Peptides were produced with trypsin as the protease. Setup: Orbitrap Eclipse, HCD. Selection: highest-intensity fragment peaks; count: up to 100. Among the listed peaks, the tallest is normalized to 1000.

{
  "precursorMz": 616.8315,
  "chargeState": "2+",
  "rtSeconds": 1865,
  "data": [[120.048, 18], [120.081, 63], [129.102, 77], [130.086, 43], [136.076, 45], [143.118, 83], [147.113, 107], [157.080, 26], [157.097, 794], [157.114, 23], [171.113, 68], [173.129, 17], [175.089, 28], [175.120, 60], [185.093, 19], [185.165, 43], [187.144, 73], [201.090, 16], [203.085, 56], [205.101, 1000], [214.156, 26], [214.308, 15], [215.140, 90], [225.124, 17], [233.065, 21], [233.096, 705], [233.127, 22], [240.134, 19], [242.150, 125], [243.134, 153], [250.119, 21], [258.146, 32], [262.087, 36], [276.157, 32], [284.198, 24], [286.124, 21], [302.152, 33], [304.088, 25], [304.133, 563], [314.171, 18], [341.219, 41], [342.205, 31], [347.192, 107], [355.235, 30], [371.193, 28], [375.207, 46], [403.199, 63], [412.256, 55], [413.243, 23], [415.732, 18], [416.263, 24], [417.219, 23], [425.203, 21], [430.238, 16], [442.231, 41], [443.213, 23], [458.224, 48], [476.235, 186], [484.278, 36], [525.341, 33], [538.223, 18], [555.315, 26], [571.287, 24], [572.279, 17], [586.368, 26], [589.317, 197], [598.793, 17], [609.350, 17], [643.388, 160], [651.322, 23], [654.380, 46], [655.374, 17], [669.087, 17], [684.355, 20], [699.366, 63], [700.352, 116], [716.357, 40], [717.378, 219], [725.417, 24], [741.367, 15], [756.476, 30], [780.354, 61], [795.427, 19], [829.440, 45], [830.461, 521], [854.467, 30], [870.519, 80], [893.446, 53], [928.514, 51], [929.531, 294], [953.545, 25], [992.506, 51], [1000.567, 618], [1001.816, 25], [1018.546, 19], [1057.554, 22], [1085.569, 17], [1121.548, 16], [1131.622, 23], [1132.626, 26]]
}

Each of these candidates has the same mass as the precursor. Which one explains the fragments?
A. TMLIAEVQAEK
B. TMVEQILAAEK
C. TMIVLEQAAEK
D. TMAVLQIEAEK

Candidate D.

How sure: near certain, 99%
Marked peaks: [(129.102, "y1-H2O"), (130.086, "y1-NH3"), (143.118, "int AV-CO"), (147.113, "y1"), (171.113, "int AV"), (175.089, "int MA-CO"), (203.085, "int MA"), (205.101, "a2"), (214.156, "int LQ-CO"), (233.096, "b2"), (242.150, "int LQ"), (258.146, "y2-H2O"), (276.157, "y2"), (284.198, "int AVL"), (286.124, "b3-H2O"), (302.152, "int MAV"), (304.133, "b3"), (314.171, "int IEA"), (341.219, "int VLQ"), (347.192, "y3"), (355.235, "int LQI"), (371.193, "int QIE"), (375.207, "a4"), (403.199, "b4"), (412.256, "int AVLQ"), (415.732, "y7++"), (442.231, "int QIEA"), (443.213, "int IEAE"), (458.224, "y4-H2O"), (476.235, "y4"), (484.278, "int LQIE"), (589.317, "y5"), (699.366, "y6-H2O"), (700.352, "y6-NH3"), (717.378, "y6"), (830.461, "y7"), (929.531, "y8"), (1000.567, "y9")]
Likely interfering peptide: IEVIEIM[+15.9949]TDR (2+), giving y1 175.120, b2 243.134, b3 342.205, y6 780.354, y8 992.506, y9 1121.548